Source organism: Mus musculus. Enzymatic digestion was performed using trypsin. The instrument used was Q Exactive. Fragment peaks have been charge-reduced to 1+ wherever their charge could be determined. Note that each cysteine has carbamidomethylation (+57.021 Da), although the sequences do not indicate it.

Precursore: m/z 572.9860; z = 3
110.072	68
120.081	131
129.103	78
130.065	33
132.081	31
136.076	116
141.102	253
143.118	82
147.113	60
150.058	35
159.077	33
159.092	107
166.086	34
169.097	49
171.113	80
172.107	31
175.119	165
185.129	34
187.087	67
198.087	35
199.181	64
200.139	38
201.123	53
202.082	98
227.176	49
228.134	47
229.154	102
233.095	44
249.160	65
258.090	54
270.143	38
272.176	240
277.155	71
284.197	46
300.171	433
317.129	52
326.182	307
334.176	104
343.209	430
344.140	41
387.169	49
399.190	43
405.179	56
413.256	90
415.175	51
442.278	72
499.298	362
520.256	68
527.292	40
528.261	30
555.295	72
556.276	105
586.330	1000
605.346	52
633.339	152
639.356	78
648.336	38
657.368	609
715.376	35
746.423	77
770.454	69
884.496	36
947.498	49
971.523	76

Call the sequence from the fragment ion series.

The neutral mass of the precursor (m/z 572.9860, 3+) is 1715.936 Da.

y-ion series, C-terminus onward, starting at 19.018 (water plus a proton):
y1 175.119: +156.101 = R
y3 343.209: +168.090 = a gap that fits A + P (order open)
y4 442.278: +99.069 = V
y5 499.298: +57.020 = G
y6 586.330: +87.032 = S
y7 657.368: +71.038 = A
y8 770.454: +113.086 = L/I
y9 884.496: +114.042 = N
y10 971.523: +87.027 = S
From the end of the y ladder to the whole peptide (MH+): 745.42 = a stretch of undetermined residues

b ladder from the N-terminus, baseline proton = 1.007:
b2 300.171: +299.164 = a gap that fits L/I + W (order open)
b3 413.256: +113.085 = L/I
b5 633.339: +220.083 = a gap that fits G + Y (order open)
b6 746.423: +113.084 = L/I
b8 947.498: +201.075 = a gap that fits N + S (order open)

So far the sequence reads <299.164>L<220.083>LSNLASGV<168.090>R, with masses in place of the unread parts. Mass does not tell L from I, so L stands for either.

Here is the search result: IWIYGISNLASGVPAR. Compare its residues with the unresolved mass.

The gap of 299.164 is IW, calculated 299.163.
The gap of 220.083 is YG, calculated 220.085.
The gap of 168.090 is PA, calculated 168.090.
The whole peptide comes to 1715.936 Da, against 1715.936 measured.

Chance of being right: 99%
Annotated peaks:
  136.076 immonium Y
  141.102 int PA-CO
  143.118 int GI-CO
  159.077 int AS
  159.092 immonium W
  169.097 int PA
  171.113 int GI
  172.107 y3++
  175.119 y1+
  185.129 int LA
  200.139 int NL-CO
  201.123 int IS
  202.082 int SN
  228.134 int NL
  249.160 int IY-CO
  272.176 a2+
  277.155 int IY
  300.171 b2+
  326.182 y3-NH3+
  334.176 int IYG
  343.209 y3+
  413.256 b3+
  442.278 y4+
  499.298 y5+
  520.256 int WIYG
  586.330 y6+
  605.346 a5+
  633.339 b5+
  639.356 y7-H2O+
  657.368 y7+
  746.423 b6+
  770.454 y8+
  884.496 y9+
  947.498 b8+
  971.523 y10+